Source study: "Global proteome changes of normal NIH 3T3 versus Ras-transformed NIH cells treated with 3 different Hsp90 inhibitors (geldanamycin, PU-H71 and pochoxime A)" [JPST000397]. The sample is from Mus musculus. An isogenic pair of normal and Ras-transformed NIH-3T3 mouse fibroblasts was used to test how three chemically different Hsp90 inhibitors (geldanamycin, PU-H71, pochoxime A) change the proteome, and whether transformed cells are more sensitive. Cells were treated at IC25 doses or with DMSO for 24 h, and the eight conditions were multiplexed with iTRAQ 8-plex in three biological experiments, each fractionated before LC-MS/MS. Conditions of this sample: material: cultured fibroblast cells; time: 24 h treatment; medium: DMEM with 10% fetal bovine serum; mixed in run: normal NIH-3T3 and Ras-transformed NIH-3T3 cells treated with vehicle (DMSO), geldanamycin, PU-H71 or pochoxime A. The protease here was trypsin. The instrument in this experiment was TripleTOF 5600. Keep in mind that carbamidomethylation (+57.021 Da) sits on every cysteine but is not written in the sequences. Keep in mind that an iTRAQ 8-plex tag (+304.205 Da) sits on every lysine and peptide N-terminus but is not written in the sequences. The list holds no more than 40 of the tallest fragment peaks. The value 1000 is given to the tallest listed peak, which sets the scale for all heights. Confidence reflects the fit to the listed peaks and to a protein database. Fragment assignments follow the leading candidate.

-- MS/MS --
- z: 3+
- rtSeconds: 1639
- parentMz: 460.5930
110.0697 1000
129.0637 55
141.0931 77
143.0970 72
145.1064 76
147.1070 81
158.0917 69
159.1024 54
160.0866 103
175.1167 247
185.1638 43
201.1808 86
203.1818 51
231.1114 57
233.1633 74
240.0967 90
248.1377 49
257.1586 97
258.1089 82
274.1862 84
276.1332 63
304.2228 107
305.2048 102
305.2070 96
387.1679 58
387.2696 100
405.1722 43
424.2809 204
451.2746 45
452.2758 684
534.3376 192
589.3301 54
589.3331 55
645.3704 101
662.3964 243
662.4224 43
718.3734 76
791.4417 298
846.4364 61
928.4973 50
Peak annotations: 110.0697 -> imm(H), 158.0917 -> y1-17, 175.1167 -> y1, 240.0967 -> int(EQ-18), 248.1377 -> int(QF-28), 257.1586 -> y2-17, 258.1089 -> int(EQ), 274.1862 -> y2, 276.1332 -> int(QF), 387.2696 -> y3, 405.1722 -> int(EQF), 424.2809 -> a1, 452.2758 -> b1, 534.3376 -> y4, 589.3331 -> b2, 645.3704 -> y5-17, 662.3964 -> y5, 718.3734 -> b3, 791.4417 -> y6, 846.4364 -> b4, 928.4973 -> y7
Potential peptides: {"FHEQFIVR": "99%"}
Chemical formula: C58[13C]7H98N17[15N]O15 | Calculated mass: 1378.7664 Da | Bonds covered: 7 of 7 | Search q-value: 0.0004 | Source protein: Fragile X messenger ribonucleoprotein 1 (Fmr1, P35922) | Location: 219-226 | Protein's organism: Mus musculus | Residues the ladder does not order: none